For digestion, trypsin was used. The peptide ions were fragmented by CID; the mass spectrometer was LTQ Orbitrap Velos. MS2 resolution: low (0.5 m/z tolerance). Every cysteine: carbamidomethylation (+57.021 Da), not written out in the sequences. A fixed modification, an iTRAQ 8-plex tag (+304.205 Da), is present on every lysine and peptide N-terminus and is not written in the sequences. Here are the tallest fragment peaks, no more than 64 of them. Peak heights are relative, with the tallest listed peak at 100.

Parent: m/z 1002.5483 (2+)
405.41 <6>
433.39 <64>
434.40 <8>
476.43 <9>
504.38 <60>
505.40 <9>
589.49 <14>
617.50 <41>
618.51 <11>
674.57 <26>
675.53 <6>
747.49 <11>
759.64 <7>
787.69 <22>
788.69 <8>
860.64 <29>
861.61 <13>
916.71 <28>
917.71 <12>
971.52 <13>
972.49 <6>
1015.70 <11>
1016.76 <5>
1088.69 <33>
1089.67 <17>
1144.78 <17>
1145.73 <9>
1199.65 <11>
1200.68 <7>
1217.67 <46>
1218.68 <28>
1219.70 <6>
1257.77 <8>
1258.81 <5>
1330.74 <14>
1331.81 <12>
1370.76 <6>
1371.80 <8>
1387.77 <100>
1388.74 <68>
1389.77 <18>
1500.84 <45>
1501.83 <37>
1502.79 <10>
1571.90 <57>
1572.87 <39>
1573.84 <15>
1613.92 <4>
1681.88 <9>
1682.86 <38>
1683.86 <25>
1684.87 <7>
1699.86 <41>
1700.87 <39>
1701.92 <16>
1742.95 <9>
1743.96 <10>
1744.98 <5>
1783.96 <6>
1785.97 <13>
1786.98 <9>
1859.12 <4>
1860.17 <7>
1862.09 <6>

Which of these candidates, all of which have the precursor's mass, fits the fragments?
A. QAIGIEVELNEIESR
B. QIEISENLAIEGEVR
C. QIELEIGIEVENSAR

A, sequence QAIGIEVELNEIESR.

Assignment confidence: secure
Annotated peaks: 747.49 is y6, 860.64 is y7, 1088.69 is y9, 1217.67 is y10, 1330.74 is y11, 1387.77 is y12, 1500.84 is y13, 1571.90 is y14, 433.39 is b1, 617.50 is b3, 674.57 is b4, 787.69 is b5, 916.71 is b6, 1015.70 is b7, 1144.78 is b8, 1257.77 is b9, 1371.80 is b10, 1613.92 is b12, 1742.95 is b13, 971.52 is y8-H2O, 1199.65 is y10-H2O, 1370.76 is y12-NH3, 405.41 is a1, 476.43 is a2, 589.49 is a3, 759.64 is a5, 504.38 is y4 or b2, 434.40 is b1 iso1, 618.51 is b3 iso1, 675.53 is b4 iso1, 788.69 is b5 iso1, 861.61 is y7 iso1, 917.71 is b6 iso1, 1016.76 is b7 iso1, 1089.67 is y9 iso1, 1145.73 is b8 iso1, 1218.68 is y10 iso1, 1258.81 is b9 iso1, 1331.81 is y11 iso1, 1388.74 is y12 iso1, 1501.83 is y13 iso1, 1572.87 is y14 iso1, 1743.96 is b13 iso1